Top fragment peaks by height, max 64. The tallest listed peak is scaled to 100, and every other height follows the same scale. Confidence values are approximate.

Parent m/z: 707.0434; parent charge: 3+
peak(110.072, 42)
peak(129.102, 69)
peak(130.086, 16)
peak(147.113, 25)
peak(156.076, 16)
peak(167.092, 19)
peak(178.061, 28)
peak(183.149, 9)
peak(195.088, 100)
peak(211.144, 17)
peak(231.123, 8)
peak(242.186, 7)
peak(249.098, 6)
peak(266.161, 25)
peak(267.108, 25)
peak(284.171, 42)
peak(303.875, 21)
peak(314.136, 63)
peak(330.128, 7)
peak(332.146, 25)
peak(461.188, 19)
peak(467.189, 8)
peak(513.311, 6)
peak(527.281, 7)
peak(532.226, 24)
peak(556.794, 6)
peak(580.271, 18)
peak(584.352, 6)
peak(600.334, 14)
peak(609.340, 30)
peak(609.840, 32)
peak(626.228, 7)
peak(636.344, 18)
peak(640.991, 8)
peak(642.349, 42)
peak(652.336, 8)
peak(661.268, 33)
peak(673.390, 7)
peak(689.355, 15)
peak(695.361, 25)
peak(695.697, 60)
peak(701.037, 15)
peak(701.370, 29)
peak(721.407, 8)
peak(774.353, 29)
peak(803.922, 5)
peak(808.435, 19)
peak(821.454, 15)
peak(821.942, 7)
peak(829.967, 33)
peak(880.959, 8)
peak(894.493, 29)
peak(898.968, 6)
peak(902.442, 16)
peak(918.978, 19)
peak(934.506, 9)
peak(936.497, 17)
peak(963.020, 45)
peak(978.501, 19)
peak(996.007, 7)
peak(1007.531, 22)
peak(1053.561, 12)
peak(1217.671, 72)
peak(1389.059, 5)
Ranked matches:
* GHHEAEIKPLAQSHATKHK, probability 60%
* GHHEAELKPLAQSHATKHK, probability 35%
Labelled peaks (top candidate): 147.113: y1; 284.171: y2; 513.311: y4; 584.352: y5; 721.407: y6; 808.435: y7; 936.497: y8; 1007.531: y9; 1217.671: y11; 609.340: y11(2+); 673.390: y12(2+); 829.967: y15(2+); 894.493: y16(2+); 963.020: y17(2+); 642.349: y17(3+); 195.088: b2; 332.146: b3; 461.188: b4; 532.226: b5; 661.268: b6; 774.353: b7; 902.442: b8; 556.794: b10(2+); 129.102: y1-18; 130.086: y1-17; 266.161: y2-18; 600.334: y11-18(2+); 821.454: y15-17(2+); 314.136: b3-18; 978.501: b18-17(2+); 167.092: a2; 701.037: precursor-18(3+); 701.370: precursor-17(3+); 183.149: internal PL-28; 211.144: internal PL; 242.186: internal IK; 249.098: internal HE-18; 267.108: internal HE; 330.128: internal EAE; 467.189: internal HEAE; 110.072: imm(H); 609.840: y11(2+) isotope

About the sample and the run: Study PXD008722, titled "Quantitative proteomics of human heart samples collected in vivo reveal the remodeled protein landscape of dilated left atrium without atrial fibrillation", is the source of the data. organism=Homo sapiens. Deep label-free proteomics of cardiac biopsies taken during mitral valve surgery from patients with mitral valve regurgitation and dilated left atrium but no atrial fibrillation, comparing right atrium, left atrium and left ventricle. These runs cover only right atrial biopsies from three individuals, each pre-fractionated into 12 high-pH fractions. Recorded for this sample: material: right atrium biopsy; clinical group: mitral valve regurgitation; fraction: 5. Cleavage enzyme: trypsin. Mass spectrometer Q Exactive, fragmentation HCD.